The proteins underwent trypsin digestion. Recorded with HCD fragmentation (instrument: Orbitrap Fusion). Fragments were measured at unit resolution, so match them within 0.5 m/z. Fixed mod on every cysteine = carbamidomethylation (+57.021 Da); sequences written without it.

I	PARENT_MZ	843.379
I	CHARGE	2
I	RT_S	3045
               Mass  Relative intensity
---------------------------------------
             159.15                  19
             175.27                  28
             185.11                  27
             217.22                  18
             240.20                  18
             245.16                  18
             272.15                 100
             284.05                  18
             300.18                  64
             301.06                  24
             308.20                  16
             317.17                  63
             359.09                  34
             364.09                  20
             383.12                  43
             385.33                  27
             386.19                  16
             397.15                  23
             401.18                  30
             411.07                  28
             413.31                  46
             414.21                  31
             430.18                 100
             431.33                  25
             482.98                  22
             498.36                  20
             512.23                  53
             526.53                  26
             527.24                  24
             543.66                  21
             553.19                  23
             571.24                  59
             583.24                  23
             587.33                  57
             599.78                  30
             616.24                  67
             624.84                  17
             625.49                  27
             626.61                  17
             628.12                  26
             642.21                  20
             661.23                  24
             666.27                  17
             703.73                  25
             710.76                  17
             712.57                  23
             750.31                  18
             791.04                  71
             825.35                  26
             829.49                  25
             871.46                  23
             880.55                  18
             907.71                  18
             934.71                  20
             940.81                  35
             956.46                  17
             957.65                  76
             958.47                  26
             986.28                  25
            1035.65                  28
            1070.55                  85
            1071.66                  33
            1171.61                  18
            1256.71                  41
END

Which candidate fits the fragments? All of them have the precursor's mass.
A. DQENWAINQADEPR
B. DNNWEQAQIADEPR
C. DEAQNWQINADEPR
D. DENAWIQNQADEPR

D, sequence DENAWIQNQADEPR. Matched fragment ions of the b and y series: 5 for A, 5 for B, 5 for C and 12 for D.

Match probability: 99%
Peak labels: 159.15 W immonium, 175.27 y1, 217.22 a2, 245.16 b2, 272.15 y2, 359.09 b3, 401.18 y3, 430.18 b4, 431.33 b4 iso1, 587.33 y5, 616.24 b5, 829.49 y7, 957.65 y8, 958.47 y8 iso1, 1070.55 y9, 1071.66 y9 iso1, 1256.71 y10